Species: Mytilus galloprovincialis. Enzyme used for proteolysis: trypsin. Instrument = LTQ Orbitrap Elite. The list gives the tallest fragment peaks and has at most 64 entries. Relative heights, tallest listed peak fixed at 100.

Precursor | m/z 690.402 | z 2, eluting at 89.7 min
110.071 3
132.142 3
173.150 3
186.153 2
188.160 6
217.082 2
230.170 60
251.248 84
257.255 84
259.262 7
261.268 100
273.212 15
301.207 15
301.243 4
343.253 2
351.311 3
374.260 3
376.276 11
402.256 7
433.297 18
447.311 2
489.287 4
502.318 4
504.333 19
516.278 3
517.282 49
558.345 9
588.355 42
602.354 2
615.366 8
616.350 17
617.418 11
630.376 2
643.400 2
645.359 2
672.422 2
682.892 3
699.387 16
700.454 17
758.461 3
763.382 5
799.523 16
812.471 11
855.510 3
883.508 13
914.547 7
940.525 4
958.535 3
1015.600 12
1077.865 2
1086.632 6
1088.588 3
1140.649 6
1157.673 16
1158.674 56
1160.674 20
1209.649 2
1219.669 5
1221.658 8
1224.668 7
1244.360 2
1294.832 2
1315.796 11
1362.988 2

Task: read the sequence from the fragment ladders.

Precursor (2+) at m/z 690.402: neutral mass 1378.789 Da.

From a start of water plus a proton (19.018), the y ions read from the C-terminal end:
y1 376.276: +357.258 = K(+229.16)
y2 433.297: +57.021 = G
y3 504.333: +71.036 = A
y4 617.418: +113.085 = L/I
Gap between the last y ion and the whole peptide (MH+): 762.38 = residues left unassigned

The b series goes from the N-terminus, and its starting value is a proton (1.007):
b1 301.207: +300.200 = A with the terminal +229.16
b2 402.256: +101.049 = T
b3 517.282: +115.026 = D
b4 616.350: +99.068 = V
b5 763.382: +147.032 = M(+15.99)

The matching sequence is (tmt)-ATDVM(ox)LAGK(tmt), which has a calculated mass of 1378.790 Da. These steps cannot tell L from I.

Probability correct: 99%
Marked peaks:
m/z 376.276: y1
m/z 433.297: y2
m/z 504.333: y3
m/z 617.418: y4
m/z 301.207: b1
m/z 402.256: b2
m/z 517.282: b3
m/z 616.350: b4
m/z 763.382: b5
m/z 700.454: y5-CH4SO
m/z 799.523: y6-CH4SO
m/z 914.547: y7-CH4SO
m/z 1015.600: y8-CH4SO
m/z 699.387: b5-CH4SO
m/z 812.471: b6-CH4SO
m/z 883.508: b7-CH4SO
m/z 940.525: b8-CH4SO
m/z 273.212: a1
m/z 374.260: a2
m/z 489.287: a3
m/z 588.355: a4
m/z 230.170: cleaved tag